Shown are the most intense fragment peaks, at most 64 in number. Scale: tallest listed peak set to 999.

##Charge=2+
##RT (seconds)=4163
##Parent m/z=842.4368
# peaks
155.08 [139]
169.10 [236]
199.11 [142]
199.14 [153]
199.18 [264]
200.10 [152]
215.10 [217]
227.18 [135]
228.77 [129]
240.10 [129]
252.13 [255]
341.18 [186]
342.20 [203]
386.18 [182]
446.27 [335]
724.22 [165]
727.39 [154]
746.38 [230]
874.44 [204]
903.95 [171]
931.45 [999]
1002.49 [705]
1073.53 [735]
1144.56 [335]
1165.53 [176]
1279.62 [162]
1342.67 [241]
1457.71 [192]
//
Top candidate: LLDPTAAAGGAGAGDASLR, firm
Bonds covered: 9 of 18 | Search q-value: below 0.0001 | Protein: General secretory pathway component, cryptic (gspD, Q1LHW2) | Residues: 237-255 | Organism: Cupriavidus metallidurans | Neutral mass: 1682.859 Da | Residues the ladder does not order: P4-T5, G10-A11, G12-D15, A16-R19
Identified fragments:
mz,ion
199.11,int(PT)
199.18,a2
200.10,int(AAG)
227.18,b2
341.18,int(PTAA)
342.20,b3
446.27,y4
746.38,y8
874.44,y10
931.45,y11
1002.49,y12
1073.53,y13
1144.56,y14
1342.67,y16
1457.71,y17

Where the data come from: The sample was obtained from Cupriavidus metallidurans CH34. Conditions of this sample: medium: Tris-buffered mineral salt medium with sodium gluconate. The proteins underwent trypsin digestion. Instrument and fragmentation method: Orbitrap Exploris 480, HCD.